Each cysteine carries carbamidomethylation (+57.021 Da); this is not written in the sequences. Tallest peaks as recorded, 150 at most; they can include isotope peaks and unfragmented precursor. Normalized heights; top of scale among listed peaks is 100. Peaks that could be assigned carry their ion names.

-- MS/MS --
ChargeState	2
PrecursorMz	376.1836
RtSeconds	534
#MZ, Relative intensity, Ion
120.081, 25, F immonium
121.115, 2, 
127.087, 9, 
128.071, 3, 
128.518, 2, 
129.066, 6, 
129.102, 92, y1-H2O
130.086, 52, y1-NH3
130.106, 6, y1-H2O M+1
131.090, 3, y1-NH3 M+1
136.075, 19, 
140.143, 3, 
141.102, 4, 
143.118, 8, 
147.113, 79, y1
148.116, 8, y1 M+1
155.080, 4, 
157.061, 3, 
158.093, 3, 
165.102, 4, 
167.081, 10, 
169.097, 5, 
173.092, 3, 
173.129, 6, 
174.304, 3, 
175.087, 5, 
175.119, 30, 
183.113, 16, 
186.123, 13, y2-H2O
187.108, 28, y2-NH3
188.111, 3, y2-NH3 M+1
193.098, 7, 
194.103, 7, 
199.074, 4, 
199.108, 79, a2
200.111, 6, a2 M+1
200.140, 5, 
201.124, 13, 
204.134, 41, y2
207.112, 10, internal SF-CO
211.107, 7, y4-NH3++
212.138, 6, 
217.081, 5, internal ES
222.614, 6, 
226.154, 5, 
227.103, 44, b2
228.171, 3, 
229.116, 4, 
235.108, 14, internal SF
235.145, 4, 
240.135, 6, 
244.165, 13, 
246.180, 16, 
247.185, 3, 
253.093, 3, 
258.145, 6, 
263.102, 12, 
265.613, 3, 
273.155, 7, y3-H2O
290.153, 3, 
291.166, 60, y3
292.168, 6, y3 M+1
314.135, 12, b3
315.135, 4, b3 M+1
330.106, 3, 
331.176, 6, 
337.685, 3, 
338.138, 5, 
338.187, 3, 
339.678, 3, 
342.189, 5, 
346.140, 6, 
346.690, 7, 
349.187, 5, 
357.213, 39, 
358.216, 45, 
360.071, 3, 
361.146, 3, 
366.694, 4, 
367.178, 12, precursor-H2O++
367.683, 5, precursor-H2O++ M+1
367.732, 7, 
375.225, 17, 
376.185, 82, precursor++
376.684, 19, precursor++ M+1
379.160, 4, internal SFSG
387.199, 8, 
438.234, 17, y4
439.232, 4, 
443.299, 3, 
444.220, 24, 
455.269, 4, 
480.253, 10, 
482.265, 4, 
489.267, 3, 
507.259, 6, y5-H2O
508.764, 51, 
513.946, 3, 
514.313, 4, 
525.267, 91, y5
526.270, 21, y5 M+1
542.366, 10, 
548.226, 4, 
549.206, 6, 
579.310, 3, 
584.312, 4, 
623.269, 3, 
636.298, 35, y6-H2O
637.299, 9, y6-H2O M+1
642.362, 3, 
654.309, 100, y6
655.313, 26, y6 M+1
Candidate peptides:
1) PESFSGK | 99%
Mods: none | Chemical formula: C33H50N8O12 | Calculated mass: 750.3548 Da | Precursor error: -2.9 ppm | Explained intensity: 64% | Bond coverage: 6 of 6 | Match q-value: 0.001 | Order not fixed by the main ion series: none

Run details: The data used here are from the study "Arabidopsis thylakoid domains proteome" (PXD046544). Sampled organism(s): Arabidopsis thaliana. Sample conditions: strain: Col-0; genotype: wild type; material: thylakoid grana fraction. Digestion enzyme: trypsin. The spectra come from Q Exactive, and fragmentation was by HCD.